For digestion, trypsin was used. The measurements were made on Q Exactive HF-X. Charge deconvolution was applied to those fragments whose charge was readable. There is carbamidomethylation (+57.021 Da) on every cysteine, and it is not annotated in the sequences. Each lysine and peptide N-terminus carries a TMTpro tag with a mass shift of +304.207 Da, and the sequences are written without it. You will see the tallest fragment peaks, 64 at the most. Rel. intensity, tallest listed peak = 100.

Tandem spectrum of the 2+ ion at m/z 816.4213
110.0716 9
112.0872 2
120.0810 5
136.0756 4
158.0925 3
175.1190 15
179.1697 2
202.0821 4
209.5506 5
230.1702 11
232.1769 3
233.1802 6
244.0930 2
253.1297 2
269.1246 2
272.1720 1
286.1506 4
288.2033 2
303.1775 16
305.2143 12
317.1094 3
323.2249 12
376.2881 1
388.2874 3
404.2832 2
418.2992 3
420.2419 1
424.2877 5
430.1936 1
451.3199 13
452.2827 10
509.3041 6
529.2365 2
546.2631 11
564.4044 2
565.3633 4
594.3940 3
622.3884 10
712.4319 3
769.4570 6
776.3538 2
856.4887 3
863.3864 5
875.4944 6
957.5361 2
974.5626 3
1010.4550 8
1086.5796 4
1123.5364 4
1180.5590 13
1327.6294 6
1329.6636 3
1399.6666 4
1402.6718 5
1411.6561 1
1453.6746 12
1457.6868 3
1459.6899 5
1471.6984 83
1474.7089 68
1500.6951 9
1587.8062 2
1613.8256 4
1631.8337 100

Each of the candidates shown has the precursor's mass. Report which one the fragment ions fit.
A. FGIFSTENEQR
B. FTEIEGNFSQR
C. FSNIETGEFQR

Answer: A (FGIFSTENEQR).

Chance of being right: 0.99
Identified fragments:
mz,ion
175.1190,y1
303.1775,y2
546.2631,y4
776.3538,y6
863.3864,y7
1010.4550,y8
1123.5364,y9
1180.5590,y10
452.2827,b1
509.3041,b2
622.3884,b3
769.4570,b4
856.4887,b5
957.5361,b6
1086.5796,b7
1329.6636,b9
158.0925,y1-NH3
286.1506,y2-NH3
529.2365,y4-NH3
424.2877,a1
594.3940,a3
1631.8337,precursor
112.0872,Imm-R-NH3
120.0810,Imm-F
305.2143,whole tag